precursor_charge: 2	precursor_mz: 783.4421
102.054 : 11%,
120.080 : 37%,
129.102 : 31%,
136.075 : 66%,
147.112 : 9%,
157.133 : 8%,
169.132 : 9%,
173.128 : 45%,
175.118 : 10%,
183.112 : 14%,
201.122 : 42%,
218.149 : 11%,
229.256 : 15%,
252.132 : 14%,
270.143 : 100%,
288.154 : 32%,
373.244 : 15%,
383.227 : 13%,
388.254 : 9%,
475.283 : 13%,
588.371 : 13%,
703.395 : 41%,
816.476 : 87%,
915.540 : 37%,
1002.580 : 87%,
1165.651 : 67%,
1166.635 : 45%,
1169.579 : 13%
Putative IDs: {"LSSLYSVLDISAVAK": "99%"}
PTMs: none
Monoisotopic mass: 1564.8712 Da
Bonds covered: 12 of 14
Taxon: Vibrio cholerae
Precursor neutral mass: 1564.870 Da
Assignments: b3-H2O 270.14, y10 1002.58, y8 816.48, y11 1165.65, Y immonium 136.08, a2 173.13, b2 201.12, y7 703.40, y9 915.54, b3 288.15, y1-H2O 129.10, b2-H2O 183.11, y5 475.28, y6 588.37, b4-H2O 383.23, y2 218.15, y1 147.11, y4 388.25

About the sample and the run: The sample comes from Vibrio cholerae O1 biovar El Tor str. N16961. Experimental condition: material: cell lysate immunoprecipitate; genotype: wild type with SPA-tagged vcdP over-expression plasmid; treatment: anti-FLAG pull-down; medium: LB; time: mid-log phase. The protein sample was treated with trypsin for digestion. Mass spectrometer Q Exactive Plus, fragmentation HCD.